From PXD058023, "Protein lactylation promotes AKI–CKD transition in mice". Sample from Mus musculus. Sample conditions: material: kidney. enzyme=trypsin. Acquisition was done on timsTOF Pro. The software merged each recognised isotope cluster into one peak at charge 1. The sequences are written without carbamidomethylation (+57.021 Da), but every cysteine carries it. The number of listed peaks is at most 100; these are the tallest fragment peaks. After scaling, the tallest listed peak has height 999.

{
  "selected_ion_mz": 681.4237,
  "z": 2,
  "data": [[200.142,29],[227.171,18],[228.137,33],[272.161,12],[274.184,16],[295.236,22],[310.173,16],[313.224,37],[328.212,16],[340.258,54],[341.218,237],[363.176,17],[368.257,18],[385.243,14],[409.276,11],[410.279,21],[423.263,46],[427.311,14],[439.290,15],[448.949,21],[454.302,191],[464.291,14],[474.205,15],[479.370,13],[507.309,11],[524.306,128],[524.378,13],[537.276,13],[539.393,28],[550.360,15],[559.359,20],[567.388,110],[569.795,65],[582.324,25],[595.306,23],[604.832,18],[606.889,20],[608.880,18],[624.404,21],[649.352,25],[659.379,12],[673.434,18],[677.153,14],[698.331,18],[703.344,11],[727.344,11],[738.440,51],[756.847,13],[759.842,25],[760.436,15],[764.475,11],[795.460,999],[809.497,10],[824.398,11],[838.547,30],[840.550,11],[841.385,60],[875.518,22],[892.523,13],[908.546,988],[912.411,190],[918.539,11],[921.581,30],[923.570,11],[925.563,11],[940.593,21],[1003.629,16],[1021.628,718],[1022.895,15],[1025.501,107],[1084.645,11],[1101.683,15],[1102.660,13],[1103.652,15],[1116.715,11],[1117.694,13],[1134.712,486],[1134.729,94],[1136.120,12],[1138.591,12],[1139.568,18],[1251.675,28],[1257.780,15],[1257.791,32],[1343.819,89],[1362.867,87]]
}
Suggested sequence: NLLLLGK[+86.0368]TYLK
Posterior probability: 90%
Could also be: n/a
Mods: hydroxyisobutyrylation on K7 | Chemical formula: C65H112N14O17 | Monoisotopic mass: 1360.8330 Da | Mass error: -0.1 ppm | Share of listed intensity explained: 73% | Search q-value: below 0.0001 | Protein: Regulator of microtubule dynamics protein 1 (Rmdn1, Q9DCV4) | Taxon: Mus musculus | Precursor neutral mass: 1360.833 Da | Order taken from the database: N1-L2, L10-K11
Fragment annotation: 795.460 y6 | 908.546 y7 | 1021.628 y8 | 1134.712 y9 | 341.218 b3 | 454.302 b4 | 524.306 y4 | 567.388 b5 | 340.258 internal LLL | 738.440 y5 | 423.263 y3 | 313.224 a3 | 228.137 b2 | 838.547 b7 | 921.581 b8-H2O | 200.142 a2 | 539.393 a5 | 624.404 b6 | 1003.629 y8-H2O | 550.360 b5-NH3 | 385.243 internal LGK[+86.0368] | 1102.660 b9 | 1117.694 y9-NH3 | 272.161 internal GK[+86.0368] | 1116.715 y9-H2O | 1084.645 b9-H2O